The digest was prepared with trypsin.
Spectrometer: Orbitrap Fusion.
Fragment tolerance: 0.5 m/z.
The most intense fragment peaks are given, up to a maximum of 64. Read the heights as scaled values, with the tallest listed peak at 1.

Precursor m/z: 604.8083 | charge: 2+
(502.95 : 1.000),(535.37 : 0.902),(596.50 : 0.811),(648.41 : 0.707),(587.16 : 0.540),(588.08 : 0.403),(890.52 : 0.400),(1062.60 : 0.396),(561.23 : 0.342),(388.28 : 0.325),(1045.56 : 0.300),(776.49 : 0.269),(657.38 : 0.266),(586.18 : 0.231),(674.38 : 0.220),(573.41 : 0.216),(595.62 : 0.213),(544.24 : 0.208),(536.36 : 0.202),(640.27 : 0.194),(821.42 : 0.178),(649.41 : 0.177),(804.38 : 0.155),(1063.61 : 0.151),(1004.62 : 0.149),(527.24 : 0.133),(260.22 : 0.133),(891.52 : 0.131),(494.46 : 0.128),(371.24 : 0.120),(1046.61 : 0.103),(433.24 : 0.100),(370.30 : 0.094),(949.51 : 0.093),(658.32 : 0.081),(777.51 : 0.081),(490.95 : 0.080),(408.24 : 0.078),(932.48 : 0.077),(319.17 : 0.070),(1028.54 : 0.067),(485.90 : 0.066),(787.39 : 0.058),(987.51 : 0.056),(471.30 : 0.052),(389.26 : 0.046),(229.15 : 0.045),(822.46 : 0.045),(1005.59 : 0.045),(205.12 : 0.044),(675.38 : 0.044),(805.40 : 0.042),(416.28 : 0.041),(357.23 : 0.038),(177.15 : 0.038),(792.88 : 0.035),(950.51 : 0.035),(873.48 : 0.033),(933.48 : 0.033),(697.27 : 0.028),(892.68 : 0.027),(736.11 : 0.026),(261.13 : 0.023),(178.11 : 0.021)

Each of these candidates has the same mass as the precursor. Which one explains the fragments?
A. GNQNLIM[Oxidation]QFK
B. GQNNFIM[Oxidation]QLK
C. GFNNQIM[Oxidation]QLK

The peptide is GFNNQIM[Oxidation]QLK (C).

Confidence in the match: 0.99
Fragment ions: {"177.15": "a2", "205.12": "b2", "260.22": "y2", "319.17": "b3", "370.30": "y3-H2O", "371.24": "y3-NH3", "388.28": "y3", "389.26": "y3 isotope", "416.28": "b4-NH3", "433.24": "b4", "502.95": "y8^2+", "535.37": "y4", "536.36": "y4 isotope", "544.24": "b5-NH3", "561.23": "b5", "648.41": "y5", "649.41": "y5 isotope", "657.38": "b6-NH3", "658.32": "b6-NH3 isotope", "674.38": "b6", "675.38": "b6 isotope", "776.49": "y6", "777.51": "y6 isotope", "804.38": "b7-NH3", "805.40": "b7-NH3 isotope", "821.42": "b7", "822.46": "b7 isotope", "873.48": "y7-NH3", "890.52": "y7", "891.52": "y7 isotope", "932.48": "b8-NH3", "933.48": "b8-NH3 isotope", "949.51": "b8", "950.51": "b8 isotope", "987.51": "y8-NH3", "1004.62": "y8", "1005.59": "y8 isotope", "1045.56": "b9-NH3", "1046.61": "b9-NH3 isotope", "1062.60": "b9", "1063.61": "b9 isotope"}